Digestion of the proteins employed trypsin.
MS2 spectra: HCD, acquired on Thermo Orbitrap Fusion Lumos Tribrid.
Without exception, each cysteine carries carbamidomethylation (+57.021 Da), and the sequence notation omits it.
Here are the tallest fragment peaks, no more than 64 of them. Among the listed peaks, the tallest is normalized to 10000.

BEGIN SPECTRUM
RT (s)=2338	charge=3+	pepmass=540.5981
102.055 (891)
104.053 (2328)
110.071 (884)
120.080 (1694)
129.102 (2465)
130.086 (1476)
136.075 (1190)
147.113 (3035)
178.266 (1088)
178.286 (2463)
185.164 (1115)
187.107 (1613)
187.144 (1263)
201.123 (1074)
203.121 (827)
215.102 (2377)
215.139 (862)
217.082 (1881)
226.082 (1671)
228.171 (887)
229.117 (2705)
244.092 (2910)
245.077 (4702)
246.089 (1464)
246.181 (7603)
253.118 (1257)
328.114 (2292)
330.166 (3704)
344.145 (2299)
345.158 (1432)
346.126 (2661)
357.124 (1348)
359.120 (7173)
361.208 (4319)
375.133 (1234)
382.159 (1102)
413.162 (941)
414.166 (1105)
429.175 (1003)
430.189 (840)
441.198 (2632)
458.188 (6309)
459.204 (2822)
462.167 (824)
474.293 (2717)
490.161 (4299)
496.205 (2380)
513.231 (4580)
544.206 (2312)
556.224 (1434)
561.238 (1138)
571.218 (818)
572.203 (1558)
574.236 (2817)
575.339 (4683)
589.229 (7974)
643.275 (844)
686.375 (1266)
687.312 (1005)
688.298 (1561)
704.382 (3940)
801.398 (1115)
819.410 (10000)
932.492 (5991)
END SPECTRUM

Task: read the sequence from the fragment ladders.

With m/z 540.5981 and charge 3+, the precursor has a neutral mass of 1618.772 Da.

y series (read from the C-terminus; start 19.018, water plus a proton):
y1 147.113: +128.095 = K
y2 246.181: +99.068 = V
y3 361.208: +115.027 = D
y4 474.293: +113.085 = L/I
y5 575.339: +101.046 = T
y6 704.382: +129.043 = E
y7 819.410: +115.028 = D
y8 932.492: +113.082 = L/I
From the final y ion to the full peptide (MH+): 687.29 = a gap, not read here

Here is the b series, read from the N-terminus and starting from a proton (1.007):
b2 215.102: +214.095 = a gap (could be D + V, in either order)
b3 344.145: +129.043 = E
b4 458.188: +114.043 = N
b5 589.229: +131.041 = M
b6 688.298: +99.069 = V

So far the sequence reads [gap 214.095]ENMVLDETLDVK, with masses in place of the unread parts. L is written for L/I.

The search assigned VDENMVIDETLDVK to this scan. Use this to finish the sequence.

214.095 = VD (calculated 214.095)
The whole peptide comes to 1618.776 Da, against 1618.772 measured.

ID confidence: high, 99%
Explained peaks: 819.410 -> y7; 589.229 -> b5; 246.181 -> y2; 359.120 -> internal DEN; 458.188 -> b4; 932.492 -> y8; 245.077 -> internal DE; 575.339 -> y5; 361.208 -> y3; 490.161 -> internal DENM; 704.382 -> y6; 330.166 -> internal TLD; 147.113 -> y1; 244.092 -> internal EN; 474.293 -> y4; 229.117 -> internal ID; 346.126 -> internal DET; 129.102 -> y1-H2O; 215.102 -> b2; 104.053 -> immonium M; 344.145 -> b3; 328.114 -> internal DET-H2O; 217.082 -> internal DE-CO; 226.082 -> internal EN-H2O; 187.107 -> a2; 688.298 -> b6; 572.203 -> b5-NH3; 130.086 -> y1-NH3; 246.089 -> internal NM; 345.158 -> internal NMV; 357.124 -> internal ENM-H2O; 686.375 -> y6-H2O; 187.144 -> internal TL-CO; 375.133 -> internal ENM; 801.398 -> y7-H2O; 201.123 -> internal ID-CO; 102.055 -> immonium E; 228.171 -> y2-H2O; 215.139 -> internal TL; 571.218 -> b5-H2O